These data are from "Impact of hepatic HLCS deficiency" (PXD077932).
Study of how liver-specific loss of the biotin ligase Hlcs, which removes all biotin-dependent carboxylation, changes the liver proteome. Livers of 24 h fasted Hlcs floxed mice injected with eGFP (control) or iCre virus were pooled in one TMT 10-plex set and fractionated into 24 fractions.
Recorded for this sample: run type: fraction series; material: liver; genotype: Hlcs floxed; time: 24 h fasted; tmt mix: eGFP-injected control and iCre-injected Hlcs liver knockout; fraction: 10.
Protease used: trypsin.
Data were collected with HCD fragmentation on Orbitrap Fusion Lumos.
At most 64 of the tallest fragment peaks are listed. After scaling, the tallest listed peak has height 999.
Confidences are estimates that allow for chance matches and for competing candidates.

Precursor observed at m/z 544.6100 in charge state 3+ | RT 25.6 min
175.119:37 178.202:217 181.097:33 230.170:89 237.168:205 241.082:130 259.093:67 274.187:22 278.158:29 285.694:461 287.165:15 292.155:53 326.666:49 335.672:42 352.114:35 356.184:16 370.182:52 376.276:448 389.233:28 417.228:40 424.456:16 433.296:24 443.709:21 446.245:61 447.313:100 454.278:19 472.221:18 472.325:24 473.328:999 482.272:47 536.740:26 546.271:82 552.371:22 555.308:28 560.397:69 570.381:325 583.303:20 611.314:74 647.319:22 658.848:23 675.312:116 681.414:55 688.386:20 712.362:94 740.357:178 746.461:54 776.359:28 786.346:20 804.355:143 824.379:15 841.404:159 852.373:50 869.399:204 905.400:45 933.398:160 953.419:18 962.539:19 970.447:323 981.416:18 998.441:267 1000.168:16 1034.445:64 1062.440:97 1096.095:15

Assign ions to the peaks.
- y(1) +K[+229.1629], 376.276
- y(2) +P, 473.328
- y(2)++, 237.168
- y(3) +P, 570.381
- y(3)++, 285.694
- b(3) +RM[+15.9949]L, 417.228
- b(4) +E, 546.271
- b(5) +E, 675.312
- b(6) +E, 804.355
- b(7) +E, 933.398
- b(8) +E, 1062.440
- y(3)-H2O, 552.371
- y(4)-H2O, 681.414
- b(4)-CH4SO, 482.272
- b(5)-CH4SO, 611.314
- b(6)-CH4SO, 740.357
- b(6)-H2O, 786.346
- b(7)-CH4SO, 869.399
- b(8)-CH4SO, 998.441
- a(3), 389.233
- a(5), 647.319
- a(6), 776.359
- a(7), 905.400
- a(8), 1034.445
- EE-H2O internal, 241.082
- EE internal, 259.093
- intact tag, 230.170

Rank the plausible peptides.
- RM[+15.9949]LEEEEEPPK[+229.1629] - high

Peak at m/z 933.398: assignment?
Peak m/z 933.398 -> b(7): the first 7 residues (RMLEEEE), charge 1+.